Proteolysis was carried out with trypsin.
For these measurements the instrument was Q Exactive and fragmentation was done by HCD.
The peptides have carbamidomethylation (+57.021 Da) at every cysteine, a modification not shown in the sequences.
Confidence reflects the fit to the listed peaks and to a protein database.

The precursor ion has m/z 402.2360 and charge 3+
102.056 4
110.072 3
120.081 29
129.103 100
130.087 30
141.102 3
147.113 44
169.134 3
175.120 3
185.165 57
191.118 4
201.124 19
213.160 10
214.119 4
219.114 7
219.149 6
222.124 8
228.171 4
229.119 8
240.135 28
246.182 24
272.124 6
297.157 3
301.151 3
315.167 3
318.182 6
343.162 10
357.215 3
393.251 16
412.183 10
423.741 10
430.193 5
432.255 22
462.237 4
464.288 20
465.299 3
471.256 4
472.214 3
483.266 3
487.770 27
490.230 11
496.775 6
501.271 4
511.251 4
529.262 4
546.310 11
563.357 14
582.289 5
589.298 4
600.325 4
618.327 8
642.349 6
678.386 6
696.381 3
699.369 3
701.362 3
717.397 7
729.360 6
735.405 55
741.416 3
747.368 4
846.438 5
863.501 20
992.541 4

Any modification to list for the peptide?
No modifications to list.

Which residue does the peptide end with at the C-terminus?
Residue: lysine (K).

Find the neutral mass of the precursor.
Subtract 1.00728 from the m/z and multiply the result by 3: 1203.686 Da.

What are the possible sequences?
LVEKGDVAFVK
How sure: almost certain, 99%

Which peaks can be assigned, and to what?
y1-H2O at 129.103; a2 at 185.165; y7 at 735.405; y1 at 147.113; y1-NH3 at 130.087; imm. F at 120.081; y9-H2O^2 at 487.770; y2 at 246.182; y8^2 at 432.255; y4 at 464.288; y8 at 863.501; internal VE-CO at 201.124; y3 at 393.251; y5 at 563.357; y10^2 at 546.310; y8-NH3^2 at 423.741; internal GDVA at 343.162; b2 at 213.160; internal VE at 229.119; internal AF at 219.114; y7-H2O at 717.397; internal VAF at 318.182; b6 at 642.349; internal GDV at 272.124; y6 at 678.386; y9^2 at 496.775; internal EKGD at 430.193; imm. E at 102.056; b9-H2O^2 at 471.256; internal AF-CO at 191.118; y2-H2O at 228.171; y9 at 992.541; internal KGD at 301.151; internal VEK at 357.215; internal EKG-H2O at 297.157; b7 at 741.416; internal EKG at 315.167